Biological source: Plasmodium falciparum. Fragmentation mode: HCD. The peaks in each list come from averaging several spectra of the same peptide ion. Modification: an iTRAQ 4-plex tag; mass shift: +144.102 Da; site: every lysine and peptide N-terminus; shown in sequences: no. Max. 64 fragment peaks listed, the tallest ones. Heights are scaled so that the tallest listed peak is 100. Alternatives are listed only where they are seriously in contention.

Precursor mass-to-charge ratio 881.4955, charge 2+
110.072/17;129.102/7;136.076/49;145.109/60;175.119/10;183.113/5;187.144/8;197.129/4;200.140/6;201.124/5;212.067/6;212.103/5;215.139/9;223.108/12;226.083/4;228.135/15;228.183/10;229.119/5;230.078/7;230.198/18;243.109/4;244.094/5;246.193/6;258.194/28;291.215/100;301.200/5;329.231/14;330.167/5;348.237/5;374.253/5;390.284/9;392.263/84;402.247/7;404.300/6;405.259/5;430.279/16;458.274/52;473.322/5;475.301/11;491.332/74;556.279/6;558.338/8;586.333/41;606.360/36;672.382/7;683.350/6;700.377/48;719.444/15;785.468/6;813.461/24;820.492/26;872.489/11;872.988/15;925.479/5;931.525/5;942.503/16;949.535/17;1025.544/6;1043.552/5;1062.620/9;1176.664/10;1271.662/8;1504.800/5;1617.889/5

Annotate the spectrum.
291.215  y1
392.263  y2
491.332  y3
606.360  y4
719.444  y5
820.492  y6
949.535  y7
1062.620  y8
1176.664  y9
1504.800  y12
258.194  b1
329.231  b2
458.274  b3
586.333  b4
700.377  b5
813.461  b6
942.503  b7
1043.552  b8
1271.662  b10
374.253  y2-H2O
473.322  y3-H2O
931.525  y7-H2O
683.350  b5-NH3
925.479  b7-NH3
1025.544  b8-H2O
230.198  a1
430.279  a3
558.338  a4
672.382  a5
785.468  a6
872.489  prec-H2O++
872.988  prec-NH3++
183.113  internal VT-H2O
187.144  internal TL-CO
197.129  internal TL-H2O
200.140  internal NL-CO
201.124  internal VT
215.139  internal TL
228.135  internal NL
229.119  internal LD
243.109  internal QN
330.167  internal TLD
145.109  whole tag

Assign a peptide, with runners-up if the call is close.
#1 LAEQNLETLDVTK: almost certain, 99%